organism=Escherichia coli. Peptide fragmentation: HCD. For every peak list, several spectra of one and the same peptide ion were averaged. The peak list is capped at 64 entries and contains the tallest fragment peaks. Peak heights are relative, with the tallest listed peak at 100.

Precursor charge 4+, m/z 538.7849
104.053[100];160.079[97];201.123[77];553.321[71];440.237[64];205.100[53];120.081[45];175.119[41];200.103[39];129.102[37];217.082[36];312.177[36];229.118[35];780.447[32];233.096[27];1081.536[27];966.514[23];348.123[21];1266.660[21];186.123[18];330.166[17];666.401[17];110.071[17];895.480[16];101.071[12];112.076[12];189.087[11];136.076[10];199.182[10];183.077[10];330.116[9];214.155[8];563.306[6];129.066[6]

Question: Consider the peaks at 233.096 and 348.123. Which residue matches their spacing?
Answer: The two peaks differ by 115.027; this matches aspartate (D), residue mass 115.027.

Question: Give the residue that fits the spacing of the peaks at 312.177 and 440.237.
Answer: The spacing comes out at 128.060. That corresponds to glutamine (Q), residue mass 128.059.

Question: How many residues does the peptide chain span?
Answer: Peptide length = 19 residues.

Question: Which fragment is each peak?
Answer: 175.119 [y1 +R] | 312.177 [y2 +H] | 440.237 [y3 +Q] | 553.321 [y4 +L] | 666.401 [y5 +L] | 780.447 [y6 +N] | 895.480 [y7 +D] | 966.514 [y8 +A] | 1081.536 [y9 +D] | 1266.660 [y11 +GK] | 233.096 [b2 +MT] | 348.123 [b3 +D] | 330.116 [b3-H2O] | 205.100 [a2] | 186.123 [internal GK] | 189.087 [internal TD-CO] | 200.103 [internal AQ] | 201.123 [internal DI-CO] | 217.082 [internal TD] | 229.118 [internal DI] | 330.166 [internal TDI] | 101.071 [immonium Q] | 104.053 [immonium M] | 110.071 [immonium H]

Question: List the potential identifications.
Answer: MTDIAQLLGKDADNLLQHR 99%

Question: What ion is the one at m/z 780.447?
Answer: m/z 780.447 is due to y6, that is, the last 6 residues (NLLQHR), charge 1+.